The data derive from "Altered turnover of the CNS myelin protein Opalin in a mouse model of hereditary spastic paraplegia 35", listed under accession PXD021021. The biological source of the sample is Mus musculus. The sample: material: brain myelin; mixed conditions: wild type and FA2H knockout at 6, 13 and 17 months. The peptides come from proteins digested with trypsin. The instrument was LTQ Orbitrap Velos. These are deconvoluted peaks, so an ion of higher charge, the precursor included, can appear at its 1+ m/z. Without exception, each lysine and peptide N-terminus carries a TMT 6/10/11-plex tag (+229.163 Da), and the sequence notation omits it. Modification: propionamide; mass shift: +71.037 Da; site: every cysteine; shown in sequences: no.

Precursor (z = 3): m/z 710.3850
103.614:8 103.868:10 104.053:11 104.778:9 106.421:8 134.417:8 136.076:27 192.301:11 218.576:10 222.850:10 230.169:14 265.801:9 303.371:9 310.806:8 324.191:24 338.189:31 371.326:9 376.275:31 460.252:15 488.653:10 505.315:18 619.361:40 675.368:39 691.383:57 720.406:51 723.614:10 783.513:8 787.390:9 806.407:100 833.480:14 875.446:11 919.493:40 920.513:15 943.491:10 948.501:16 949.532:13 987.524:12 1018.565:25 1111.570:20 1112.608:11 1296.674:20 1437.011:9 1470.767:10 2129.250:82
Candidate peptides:
- GAM[+15.9949]GIMLVYDITNEK (confidence 99%)
Mods: oxidation on M3
Calculated monoisotopic mass: 2128.1314 Da
Mass error: +0.8 ppm
Explained intensity: 49%
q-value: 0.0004
Order not shown by the fragments: G1-I5
Matched peaks:
- y1, 376.275
- y2, 505.315
- y3, 619.361
- y4, 720.406
- y5, 833.480
- y6, 948.501
- y7, 1111.570
- b5, 675.368
- b6, 806.407
- b7, 919.493
- b8, 1018.565
- imm. M, 104.053
- imm. Y, 136.076
- cleaved tag, 230.169